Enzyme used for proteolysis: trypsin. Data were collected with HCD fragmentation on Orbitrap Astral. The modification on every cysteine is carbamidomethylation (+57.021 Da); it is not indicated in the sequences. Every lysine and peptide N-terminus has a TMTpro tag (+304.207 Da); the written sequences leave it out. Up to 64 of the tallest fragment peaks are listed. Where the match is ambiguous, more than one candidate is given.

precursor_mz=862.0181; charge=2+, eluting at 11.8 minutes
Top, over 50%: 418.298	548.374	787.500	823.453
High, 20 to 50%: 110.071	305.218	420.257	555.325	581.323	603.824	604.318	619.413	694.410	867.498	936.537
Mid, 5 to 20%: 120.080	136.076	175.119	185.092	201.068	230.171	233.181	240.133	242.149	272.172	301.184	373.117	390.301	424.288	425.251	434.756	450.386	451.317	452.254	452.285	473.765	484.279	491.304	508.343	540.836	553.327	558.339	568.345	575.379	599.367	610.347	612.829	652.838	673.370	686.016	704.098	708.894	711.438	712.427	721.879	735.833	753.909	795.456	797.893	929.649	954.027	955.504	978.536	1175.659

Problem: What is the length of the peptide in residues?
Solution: Its length is 10 residues.

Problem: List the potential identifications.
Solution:
1. FEIELPAAPK, confident, 99%

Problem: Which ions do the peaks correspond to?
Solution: 451.317 y1, 548.374 y2, 619.413 y3, 787.500 y5, 452.285 b1, 581.323 b2, 694.410 b3, 823.453 b4, 936.537 b5, 1175.659 b8, 424.288 a1, 553.327 a2, 795.456 a4, 240.133 internal PAA, 120.080 imm. F

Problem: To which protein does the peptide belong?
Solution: Regulator of MON1-CCZ1 complex (RMC1, Q96DM3), residues 193 to 202.

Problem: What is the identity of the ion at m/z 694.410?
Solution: At m/z 694.410: b3, corresponding to the first 3 residues (FEI), charge 1+.